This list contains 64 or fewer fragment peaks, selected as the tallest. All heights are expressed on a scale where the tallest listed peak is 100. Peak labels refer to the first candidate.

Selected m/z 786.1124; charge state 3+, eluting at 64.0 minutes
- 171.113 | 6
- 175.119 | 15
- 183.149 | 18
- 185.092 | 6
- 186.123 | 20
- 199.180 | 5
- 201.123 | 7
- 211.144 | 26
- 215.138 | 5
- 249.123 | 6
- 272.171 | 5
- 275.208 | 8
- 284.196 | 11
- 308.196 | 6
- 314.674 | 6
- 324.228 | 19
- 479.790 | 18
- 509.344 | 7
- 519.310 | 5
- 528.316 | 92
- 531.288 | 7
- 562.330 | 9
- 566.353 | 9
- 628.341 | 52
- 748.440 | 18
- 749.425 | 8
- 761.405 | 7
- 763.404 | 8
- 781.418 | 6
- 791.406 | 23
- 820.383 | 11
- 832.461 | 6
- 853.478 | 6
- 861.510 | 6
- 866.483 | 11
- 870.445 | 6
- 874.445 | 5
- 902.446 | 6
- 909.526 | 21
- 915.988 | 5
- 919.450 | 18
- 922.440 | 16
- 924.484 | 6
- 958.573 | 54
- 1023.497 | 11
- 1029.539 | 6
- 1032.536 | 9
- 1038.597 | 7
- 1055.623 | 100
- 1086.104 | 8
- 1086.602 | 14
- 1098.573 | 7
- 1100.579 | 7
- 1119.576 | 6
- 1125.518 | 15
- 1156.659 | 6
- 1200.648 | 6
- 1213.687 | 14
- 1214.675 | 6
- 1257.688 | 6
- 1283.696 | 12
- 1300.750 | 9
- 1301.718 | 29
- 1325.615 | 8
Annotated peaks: 183.149 [PL-CO internal], 186.123 [b2], 201.123 [IS internal], 211.144 [PL internal], 249.123 [TF internal], 275.208 [y2], 308.196 [PPI internal], 324.228 [PLI internal], 479.790 [y8 2+], 509.344 [b5], 519.310 [y9-H2O 2+], 528.316 [y9 2+], 562.330 [y4], 566.353 [PLILE internal], 748.440 [y6], 861.510 [y7], 909.526 [b9], 915.988 [y17-NH3 2+], 924.484 [y17 2+], 958.573 [y8], 1038.597 [b10-H2O], 1055.623 [y9], 1086.104 [y20 2+], 1086.602 [y20 2+ isotope], 1156.659 [y10], 1200.648 [b12], 1213.687 [y11], 1283.696 [b13-H2O], 1300.750 [y12], 1301.718 [b13]
Interpretation: GKPLILEGTFSGTPPISVTWKK - 0.99
Mods: none; Chemical formula: C111H178N26O30; Error: -2.1 ppm; From protein: Titin (Ttn, A2ASS6); Protein positions: 8770-8791; Protein's organism: Mus musculus

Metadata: The sample was prepared from Mus musculus. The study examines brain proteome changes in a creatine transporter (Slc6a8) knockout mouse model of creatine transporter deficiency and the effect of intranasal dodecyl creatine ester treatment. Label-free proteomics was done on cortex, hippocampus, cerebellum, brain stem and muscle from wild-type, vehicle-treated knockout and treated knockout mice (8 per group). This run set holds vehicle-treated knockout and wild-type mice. The protease used was trypsin. MS2 spectra: HCD, acquired on Q Exactive HF.